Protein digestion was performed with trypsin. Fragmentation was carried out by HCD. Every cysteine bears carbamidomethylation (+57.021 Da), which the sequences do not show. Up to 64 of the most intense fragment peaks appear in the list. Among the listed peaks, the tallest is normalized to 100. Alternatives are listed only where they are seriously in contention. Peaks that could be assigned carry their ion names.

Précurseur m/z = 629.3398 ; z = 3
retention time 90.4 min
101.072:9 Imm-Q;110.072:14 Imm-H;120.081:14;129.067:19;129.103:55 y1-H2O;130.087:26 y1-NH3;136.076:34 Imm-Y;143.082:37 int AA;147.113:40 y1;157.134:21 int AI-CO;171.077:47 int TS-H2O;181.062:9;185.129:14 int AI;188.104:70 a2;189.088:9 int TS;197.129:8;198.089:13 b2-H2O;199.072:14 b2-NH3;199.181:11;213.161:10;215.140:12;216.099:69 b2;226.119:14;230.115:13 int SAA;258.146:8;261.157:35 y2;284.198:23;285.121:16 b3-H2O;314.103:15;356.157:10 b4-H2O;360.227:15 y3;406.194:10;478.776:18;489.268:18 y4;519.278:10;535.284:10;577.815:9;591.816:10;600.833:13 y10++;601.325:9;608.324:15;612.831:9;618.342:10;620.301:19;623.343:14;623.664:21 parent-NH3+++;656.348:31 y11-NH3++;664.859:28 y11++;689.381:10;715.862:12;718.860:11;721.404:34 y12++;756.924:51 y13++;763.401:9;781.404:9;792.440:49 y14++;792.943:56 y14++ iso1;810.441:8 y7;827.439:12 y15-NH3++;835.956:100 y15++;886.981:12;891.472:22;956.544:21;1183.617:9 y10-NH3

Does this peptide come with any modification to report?
The answer is no.

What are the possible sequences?
  NTSAAIQAYRHAIEVNK, probability 99%

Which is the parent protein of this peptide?
Cell division cycle protein 23 homolog (CDC23, Q9UJX2), residues 380 to 396.

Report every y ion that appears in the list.
y1, y2, y3, y4, y7, y10, y11, y12, y13, y14 and y15.

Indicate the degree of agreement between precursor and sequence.
Computed m/z 629.3341, giving +9.0 ppm error.